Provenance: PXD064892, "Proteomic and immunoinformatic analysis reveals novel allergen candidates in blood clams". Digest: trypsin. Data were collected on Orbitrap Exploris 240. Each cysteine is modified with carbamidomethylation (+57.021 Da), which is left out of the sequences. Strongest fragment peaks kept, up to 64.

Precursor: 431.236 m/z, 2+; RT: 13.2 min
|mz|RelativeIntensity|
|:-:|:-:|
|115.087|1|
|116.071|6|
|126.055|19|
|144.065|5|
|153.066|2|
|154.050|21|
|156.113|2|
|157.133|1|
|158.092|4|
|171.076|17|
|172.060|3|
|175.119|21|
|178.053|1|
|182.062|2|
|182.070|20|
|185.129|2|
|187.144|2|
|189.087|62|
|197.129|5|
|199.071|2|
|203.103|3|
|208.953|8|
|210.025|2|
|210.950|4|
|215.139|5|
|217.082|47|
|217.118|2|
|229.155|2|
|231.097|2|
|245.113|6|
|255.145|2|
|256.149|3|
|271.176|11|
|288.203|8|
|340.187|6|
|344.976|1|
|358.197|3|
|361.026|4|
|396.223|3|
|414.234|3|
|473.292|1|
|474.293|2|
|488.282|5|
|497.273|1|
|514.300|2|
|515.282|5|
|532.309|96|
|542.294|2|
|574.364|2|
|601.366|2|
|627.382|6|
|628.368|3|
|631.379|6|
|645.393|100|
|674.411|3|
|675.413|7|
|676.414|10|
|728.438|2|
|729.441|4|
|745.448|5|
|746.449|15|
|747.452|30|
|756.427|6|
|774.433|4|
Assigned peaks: 175.119 (y1) | 288.203 (y2) | 532.309 (y4) | 645.393 (y5) | 774.433 (y6) | 217.082 (b2) | 158.092 (y1-NH3) | 271.176 (y2-NH3) | 414.234 (y3-NH3) | 514.300 (y4-H2O) | 515.282 (y4-NH3) | 627.382 (y5-H2O) | 628.368 (y5-NH3) | 756.427 (y6-H2O) | 199.071 (b2-H2O) | 189.087 (a2) | 187.144 (int(IT-CO)) | 197.129 (int(IT-H2O)) | 215.139 (int(IT)) | 217.118 (int(TE[Methyl]-CO)) | 245.113 (int(TE[Methyl])) | 340.187 (int(ITE[Methyl]-H2O)) | 358.197 (int(ITE[Methyl]))
Rank 1: SEITE[Methyl]LR
Match probability: 0.90
Mods: methylation on E5 | Bond coverage: 5 of 6 | Precursor neutral mass: 860.457 Da | Order not fixed by the main ion series: T4-E5